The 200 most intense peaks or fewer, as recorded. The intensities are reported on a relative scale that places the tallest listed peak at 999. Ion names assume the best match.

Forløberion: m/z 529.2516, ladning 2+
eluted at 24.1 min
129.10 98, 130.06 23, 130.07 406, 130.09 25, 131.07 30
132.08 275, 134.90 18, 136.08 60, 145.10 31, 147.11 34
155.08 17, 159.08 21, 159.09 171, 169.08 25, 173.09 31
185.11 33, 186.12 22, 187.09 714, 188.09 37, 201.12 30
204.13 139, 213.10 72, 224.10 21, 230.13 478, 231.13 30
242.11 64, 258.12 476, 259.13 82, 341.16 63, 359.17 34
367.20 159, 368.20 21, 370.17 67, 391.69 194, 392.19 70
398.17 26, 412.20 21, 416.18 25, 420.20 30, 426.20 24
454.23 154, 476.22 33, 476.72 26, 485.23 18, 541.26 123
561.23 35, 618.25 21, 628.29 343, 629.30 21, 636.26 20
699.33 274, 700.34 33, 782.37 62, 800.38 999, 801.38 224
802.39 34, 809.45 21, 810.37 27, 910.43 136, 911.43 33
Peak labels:
y1 147.11
y2 204.13
y3 367.20
y4 454.23
y5 541.26
y6 628.29
y7 699.33
y8 800.38
b2 258.12
b3 359.17
y1-H2O 129.10
y1-NH3 130.09
y2-H2O 186.12
y8-H2O 782.37
y8-H2O(2+) 391.69
b3-H2O 341.16
a2 230.13
TA-CO internal 145.10
TA-H2O internal 155.08
TA internal 173.09
imm. Y 136.08
imm. W 159.09
a2 isotope 231.13
b2 isotope 259.13
y3 isotope 368.20
y8-H2O(2+) isotope 392.19
y6 isotope 629.30
y7 isotope 700.34
y8 isotope 801.38
y8 2nd isotope 802.39
Proposed peptide: AWTASSSYGK
Confidence in the match: very strong
Runners-up: none
Elemental formula: C47H68N12O16; Precursor error: +1.0 ppm; Order taken from the database: A1-W2

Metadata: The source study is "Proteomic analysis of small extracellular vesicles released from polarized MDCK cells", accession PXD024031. Species: Canis lupus familiaris. Conditions of this sample: strain: MDCK; material: small extracellular vesicles (100,000 g pellet) from conditioned medium; medium: culture medium without fetal bovine serum. The protease here was trypsin. The measurements were made on Q Exactive.